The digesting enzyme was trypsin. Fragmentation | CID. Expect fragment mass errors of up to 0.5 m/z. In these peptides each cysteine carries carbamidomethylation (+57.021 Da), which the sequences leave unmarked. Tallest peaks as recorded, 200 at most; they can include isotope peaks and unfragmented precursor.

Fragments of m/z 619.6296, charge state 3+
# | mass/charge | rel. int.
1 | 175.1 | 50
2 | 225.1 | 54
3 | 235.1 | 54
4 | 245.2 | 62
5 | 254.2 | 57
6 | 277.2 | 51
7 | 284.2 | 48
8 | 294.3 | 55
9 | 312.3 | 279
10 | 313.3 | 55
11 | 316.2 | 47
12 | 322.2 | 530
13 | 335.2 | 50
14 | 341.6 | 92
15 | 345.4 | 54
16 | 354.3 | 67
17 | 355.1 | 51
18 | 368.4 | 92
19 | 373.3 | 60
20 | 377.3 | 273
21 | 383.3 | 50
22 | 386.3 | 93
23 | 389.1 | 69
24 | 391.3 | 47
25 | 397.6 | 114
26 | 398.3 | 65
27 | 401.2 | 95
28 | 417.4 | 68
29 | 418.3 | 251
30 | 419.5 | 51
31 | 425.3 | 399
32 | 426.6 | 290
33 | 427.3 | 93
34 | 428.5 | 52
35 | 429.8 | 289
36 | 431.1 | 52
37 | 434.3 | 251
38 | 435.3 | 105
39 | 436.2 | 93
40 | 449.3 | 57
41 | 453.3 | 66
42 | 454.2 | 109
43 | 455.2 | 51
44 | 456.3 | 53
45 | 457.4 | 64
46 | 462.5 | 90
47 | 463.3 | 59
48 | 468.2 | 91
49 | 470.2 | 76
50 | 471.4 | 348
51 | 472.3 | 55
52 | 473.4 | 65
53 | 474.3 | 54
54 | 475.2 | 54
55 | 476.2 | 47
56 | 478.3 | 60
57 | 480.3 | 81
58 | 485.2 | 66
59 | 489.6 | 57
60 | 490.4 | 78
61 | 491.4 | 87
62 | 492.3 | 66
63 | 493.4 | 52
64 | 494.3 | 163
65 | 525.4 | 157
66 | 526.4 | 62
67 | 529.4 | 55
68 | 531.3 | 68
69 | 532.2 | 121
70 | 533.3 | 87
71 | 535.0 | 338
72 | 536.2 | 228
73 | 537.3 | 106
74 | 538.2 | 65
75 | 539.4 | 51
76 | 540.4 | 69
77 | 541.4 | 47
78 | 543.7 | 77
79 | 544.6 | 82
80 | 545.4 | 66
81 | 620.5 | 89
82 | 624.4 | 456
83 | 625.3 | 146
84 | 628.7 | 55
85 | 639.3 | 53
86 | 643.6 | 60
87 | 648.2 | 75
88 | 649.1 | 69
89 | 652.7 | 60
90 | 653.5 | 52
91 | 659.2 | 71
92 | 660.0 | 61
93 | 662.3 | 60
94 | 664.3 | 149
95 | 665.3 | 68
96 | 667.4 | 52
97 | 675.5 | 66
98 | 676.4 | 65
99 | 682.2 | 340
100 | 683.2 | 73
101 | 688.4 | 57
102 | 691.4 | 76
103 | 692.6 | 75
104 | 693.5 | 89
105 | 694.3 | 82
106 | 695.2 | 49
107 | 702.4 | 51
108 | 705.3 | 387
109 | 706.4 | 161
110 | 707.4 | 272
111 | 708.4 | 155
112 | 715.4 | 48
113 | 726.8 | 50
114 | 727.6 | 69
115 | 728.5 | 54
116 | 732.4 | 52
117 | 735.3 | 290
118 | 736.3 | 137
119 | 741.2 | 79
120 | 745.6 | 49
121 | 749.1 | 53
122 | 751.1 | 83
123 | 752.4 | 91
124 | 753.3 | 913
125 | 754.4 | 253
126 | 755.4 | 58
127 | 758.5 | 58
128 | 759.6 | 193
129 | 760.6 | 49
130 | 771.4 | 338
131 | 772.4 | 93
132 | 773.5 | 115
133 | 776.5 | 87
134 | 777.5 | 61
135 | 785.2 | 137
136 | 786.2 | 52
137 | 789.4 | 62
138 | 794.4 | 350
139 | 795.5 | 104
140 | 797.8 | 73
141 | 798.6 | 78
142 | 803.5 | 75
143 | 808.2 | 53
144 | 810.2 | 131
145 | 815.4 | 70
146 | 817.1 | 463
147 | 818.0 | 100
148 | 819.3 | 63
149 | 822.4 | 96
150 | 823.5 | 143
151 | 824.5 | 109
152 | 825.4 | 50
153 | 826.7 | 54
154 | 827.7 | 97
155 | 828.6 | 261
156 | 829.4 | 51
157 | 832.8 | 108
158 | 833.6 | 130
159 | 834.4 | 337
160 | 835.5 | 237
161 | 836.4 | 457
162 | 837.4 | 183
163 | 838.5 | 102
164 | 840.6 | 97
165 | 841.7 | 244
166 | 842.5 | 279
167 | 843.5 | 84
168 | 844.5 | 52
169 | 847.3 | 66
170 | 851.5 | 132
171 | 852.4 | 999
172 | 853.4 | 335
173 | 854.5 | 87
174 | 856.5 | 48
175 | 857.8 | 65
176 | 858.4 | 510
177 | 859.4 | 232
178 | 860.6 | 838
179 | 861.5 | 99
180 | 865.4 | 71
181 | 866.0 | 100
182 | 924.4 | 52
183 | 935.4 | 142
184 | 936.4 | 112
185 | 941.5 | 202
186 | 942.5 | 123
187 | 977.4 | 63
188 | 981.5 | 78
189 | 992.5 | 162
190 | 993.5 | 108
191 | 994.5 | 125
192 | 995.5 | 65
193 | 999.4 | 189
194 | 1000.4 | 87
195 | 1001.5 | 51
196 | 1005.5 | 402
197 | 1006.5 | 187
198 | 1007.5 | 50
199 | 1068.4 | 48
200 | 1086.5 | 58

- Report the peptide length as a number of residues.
  Residues: 16.

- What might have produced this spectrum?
  HSDNVEAVFSM(ox)AQIHR
Estimated confidence: 0.99

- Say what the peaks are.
  175.1 → y(1)
312.3 → y(2)
425.3 → y(3)
624.4 → y(5)
771.4 → y(6)
858.4 → y(7)
1005.5 → y(8)
759.6 → y(13)^2
817.1 → y(14)^2
860.6 → y(15)^2
225.1 → b(2)
454.2 → b(4)
682.2 → b(6)
753.3 → b(7)
852.4 → b(8)
999.4 → b(9)
1086.5 → b(10)
773.5 → b(14)^2
664.3 → b(6)-H2O
735.3 → b(7)-H2O
834.4 → b(8)-H2O
625.3 → y(5)+i
683.2 → b(6)+i
772.4 → y(6)+i
853.4 → b(8)+i
859.4 → y(7)+i
1000.4 → b(9)+i
1006.5 → y(8)+i